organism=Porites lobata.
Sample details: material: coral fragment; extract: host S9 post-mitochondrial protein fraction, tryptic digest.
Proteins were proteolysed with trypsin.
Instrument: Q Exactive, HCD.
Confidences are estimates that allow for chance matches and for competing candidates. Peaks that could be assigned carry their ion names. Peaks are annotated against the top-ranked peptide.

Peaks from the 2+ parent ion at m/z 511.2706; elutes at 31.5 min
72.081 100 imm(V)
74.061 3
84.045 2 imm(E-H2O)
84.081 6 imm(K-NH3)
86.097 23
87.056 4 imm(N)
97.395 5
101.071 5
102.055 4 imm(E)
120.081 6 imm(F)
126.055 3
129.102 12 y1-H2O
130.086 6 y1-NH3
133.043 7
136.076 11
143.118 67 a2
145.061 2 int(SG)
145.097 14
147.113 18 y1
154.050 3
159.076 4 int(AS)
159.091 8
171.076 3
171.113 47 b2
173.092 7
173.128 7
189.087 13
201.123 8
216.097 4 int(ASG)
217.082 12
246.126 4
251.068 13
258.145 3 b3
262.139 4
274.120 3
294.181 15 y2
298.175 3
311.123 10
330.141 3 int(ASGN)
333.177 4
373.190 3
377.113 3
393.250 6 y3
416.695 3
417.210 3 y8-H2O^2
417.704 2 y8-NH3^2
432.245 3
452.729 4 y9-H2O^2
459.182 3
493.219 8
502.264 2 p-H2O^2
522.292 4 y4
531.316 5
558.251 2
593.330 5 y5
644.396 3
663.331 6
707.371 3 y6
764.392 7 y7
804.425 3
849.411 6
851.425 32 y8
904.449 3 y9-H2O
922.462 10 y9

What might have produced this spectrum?
VASGNAEVFK
Posterior probability: 99%
Next best: -